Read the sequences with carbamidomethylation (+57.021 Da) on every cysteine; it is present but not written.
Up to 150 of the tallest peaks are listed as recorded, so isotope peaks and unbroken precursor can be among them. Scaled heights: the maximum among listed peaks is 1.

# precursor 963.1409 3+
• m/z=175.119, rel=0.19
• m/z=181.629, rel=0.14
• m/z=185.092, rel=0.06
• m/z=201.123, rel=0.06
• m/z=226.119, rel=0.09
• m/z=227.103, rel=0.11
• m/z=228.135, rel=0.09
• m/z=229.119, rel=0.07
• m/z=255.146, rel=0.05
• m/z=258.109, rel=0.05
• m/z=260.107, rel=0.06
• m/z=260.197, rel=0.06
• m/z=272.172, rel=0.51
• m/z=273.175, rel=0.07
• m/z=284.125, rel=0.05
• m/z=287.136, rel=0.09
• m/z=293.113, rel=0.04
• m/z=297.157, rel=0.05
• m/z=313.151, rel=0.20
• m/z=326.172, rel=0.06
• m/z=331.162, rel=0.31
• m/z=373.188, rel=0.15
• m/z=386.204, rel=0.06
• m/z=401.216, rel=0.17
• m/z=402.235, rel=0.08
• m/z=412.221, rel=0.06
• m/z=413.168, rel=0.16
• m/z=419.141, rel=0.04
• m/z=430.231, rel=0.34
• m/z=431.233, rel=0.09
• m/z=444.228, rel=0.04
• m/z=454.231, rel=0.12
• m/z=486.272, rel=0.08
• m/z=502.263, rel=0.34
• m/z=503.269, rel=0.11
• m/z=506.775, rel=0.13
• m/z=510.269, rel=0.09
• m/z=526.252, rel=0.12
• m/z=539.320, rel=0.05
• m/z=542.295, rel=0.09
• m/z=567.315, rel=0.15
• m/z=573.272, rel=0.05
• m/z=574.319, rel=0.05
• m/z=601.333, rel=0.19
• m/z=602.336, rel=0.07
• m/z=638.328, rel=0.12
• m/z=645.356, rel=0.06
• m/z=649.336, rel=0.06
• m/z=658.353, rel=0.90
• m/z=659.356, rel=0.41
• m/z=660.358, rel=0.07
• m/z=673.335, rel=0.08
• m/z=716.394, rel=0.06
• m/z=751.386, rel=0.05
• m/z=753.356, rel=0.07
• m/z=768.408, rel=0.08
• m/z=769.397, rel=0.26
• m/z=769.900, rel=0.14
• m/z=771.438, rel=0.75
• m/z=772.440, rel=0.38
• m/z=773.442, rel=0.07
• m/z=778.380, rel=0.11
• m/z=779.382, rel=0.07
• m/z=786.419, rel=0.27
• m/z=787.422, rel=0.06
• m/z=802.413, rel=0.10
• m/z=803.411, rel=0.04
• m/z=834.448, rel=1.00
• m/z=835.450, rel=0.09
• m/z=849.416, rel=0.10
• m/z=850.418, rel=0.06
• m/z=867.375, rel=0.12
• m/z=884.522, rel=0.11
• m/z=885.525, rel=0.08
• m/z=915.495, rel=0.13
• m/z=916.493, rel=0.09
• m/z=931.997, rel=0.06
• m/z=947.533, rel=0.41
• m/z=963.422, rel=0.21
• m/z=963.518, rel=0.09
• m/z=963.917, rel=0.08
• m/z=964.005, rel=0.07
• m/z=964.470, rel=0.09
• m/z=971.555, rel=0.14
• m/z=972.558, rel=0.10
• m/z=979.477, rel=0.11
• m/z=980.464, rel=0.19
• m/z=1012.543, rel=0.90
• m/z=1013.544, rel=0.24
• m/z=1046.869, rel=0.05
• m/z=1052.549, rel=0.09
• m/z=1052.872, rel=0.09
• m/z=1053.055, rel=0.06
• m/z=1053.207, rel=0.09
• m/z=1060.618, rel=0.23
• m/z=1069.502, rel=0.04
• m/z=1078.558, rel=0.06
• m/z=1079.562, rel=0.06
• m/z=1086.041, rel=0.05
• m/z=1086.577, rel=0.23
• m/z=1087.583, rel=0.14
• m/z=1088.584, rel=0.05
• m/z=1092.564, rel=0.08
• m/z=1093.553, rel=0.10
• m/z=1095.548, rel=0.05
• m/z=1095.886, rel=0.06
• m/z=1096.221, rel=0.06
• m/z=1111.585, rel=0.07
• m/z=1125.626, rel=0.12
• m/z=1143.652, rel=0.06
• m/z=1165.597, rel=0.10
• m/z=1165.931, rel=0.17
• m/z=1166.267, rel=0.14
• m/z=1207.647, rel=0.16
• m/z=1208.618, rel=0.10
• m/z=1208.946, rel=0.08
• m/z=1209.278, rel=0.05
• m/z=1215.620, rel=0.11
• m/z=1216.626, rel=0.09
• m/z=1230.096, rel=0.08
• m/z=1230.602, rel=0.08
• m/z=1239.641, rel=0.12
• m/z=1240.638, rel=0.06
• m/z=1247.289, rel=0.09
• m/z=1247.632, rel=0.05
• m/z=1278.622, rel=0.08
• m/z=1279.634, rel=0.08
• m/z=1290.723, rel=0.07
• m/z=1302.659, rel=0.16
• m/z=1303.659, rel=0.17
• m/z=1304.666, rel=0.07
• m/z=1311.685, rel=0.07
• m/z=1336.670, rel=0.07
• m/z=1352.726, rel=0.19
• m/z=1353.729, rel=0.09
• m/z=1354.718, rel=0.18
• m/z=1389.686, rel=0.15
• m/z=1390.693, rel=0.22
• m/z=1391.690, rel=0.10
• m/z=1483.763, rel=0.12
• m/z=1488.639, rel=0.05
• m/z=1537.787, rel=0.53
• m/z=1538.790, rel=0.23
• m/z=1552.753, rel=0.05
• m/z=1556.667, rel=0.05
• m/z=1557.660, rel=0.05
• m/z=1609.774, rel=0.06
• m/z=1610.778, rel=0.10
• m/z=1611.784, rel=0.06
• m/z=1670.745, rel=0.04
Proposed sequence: TTQVPQFLYEAGYSSEDSIIGVTEPR
Certainty: 99%
Mods: none | Theoretical neutral mass: 2886.3923 Da | Error: +3.0 ppm | Protein: Activating signal cointegrator 1 complex subunit 3 (Dhx37, A0A8C2MBM7) | Position in protein: 278-303 | Stretches of unproven order: T1-Q3, P5-F7, E10-A11
Fragment matches:
  175.119 y1
  185.092 b2-H2O
  255.146 y2-NH3
  258.109 int(EAG)
  272.172 y2
  273.175 y2 iso1
  313.151 b3-H2O
  331.162 b3
  373.188 int(PQF)
  401.216 y3
  402.235 a4
  412.221 b4-H2O
  419.141 int(SSED)
  430.231 b4
  431.233 b4 iso1
  486.272 int(PQFL)
  502.263 y4
  503.269 y4 iso1
  601.333 y5
  602.336 y5 iso1
  649.336 int(PQFLY)
  658.353 y6
  659.356 y6 iso1
  660.358 y6 iso2
  771.438 y7
  772.440 y7 iso1
  773.442 y7 iso2
  778.380 int(PQFLYE)
  779.382 int(PQFLYE) iso1
  802.413 b7
  803.411 b7 iso1
  884.522 y8
  885.525 y8 iso1
  915.495 b8
  916.493 b8 iso1
  971.555 y9
  972.558 y9 iso1
  1078.558 b9
  1079.562 b9 iso1
  1086.577 y10
  1087.583 y10 iso1
  1088.584 y10 iso2
  1215.620 y11
  1216.626 y11 iso1
  1302.659 y12
  1303.659 y12 iso1
  1304.666 y12 iso2
  1389.686 y13
  1390.693 y13 iso1
  1391.690 y13 iso2
  1552.753 y14
  1609.774 y15
  1610.778 y15 iso1
  1611.784 y15 iso2
Probably mixed in: TGQVGVMLPEVQLPEGELPAQAAAGADLK, 3+, precursor 963.84. Ions: y2 260.197, b3 287.136, b4 386.204, b6 542.295, y6 574.319, y7 645.356, b7 673.335, y8 716.394, b8 786.419, y11 1012.543, b11 1111.585, y12 1125.626, b12 1239.641, y14 1311.685, b13 1352.726, y16 1537.787

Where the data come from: Organism(s): Cricetulus griseus. Proteins were subjected to digestion with trypsin. Data were collected with HCD fragmentation on Orbitrap Eclipse.